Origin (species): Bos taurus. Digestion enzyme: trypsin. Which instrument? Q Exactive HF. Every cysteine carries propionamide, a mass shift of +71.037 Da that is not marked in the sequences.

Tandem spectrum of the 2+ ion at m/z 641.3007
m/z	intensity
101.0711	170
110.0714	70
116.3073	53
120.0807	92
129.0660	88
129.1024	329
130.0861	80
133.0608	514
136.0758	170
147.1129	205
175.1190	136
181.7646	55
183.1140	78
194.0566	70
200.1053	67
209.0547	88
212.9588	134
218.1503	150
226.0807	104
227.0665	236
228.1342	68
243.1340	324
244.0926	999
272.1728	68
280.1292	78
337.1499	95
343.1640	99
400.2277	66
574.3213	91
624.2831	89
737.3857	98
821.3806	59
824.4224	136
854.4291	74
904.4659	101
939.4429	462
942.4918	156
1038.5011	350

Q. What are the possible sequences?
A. DQVDSYNLEAK (confidence 99%)

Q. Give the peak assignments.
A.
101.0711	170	Imm-Q
110.0714	70	n/a
116.3073	53	n/a
120.0807	92	n/a
129.0660	88	n/a
129.1024	329	y1-H2O
130.0861	80	y1-NH3
133.0608	514	n/a
136.0758	170	Imm-Y
147.1129	205	y1
175.1190	136	n/a
181.7646	55	n/a
183.1140	78	n/a
194.0566	70	n/a
200.1053	67	n/a
209.0547	88	n/a
212.9588	134	n/a
218.1503	150	y2
226.0807	104	b2-H2O
227.0665	236	b2-NH3
228.1342	68	int QV
243.1340	324	int LE
244.0926	999	b2
272.1728	68	n/a
280.1292	78	n/a
337.1499	95	n/a
343.1640	99	b3
400.2277	66	n/a
574.3213	91	y5
624.2831	89	n/a
737.3857	98	y6
821.3806	59	n/a
824.4224	136	y7
854.4291	74	n/a
904.4659	101	n/a
939.4429	462	y8
942.4918	156	n/a
1038.5011	350	y9

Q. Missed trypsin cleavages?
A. Missed cleavages: none.

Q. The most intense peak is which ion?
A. m/z 244.0926 represents b2, namely the first 2 residues (DQ), charge 1+.

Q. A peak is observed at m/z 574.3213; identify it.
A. The annotation at m/z 574.3213 is y5, which stands for the last 5 residues (NLEAK), charge 1+.

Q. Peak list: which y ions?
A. y1, y2, y5, y6, y7, y8 and y9.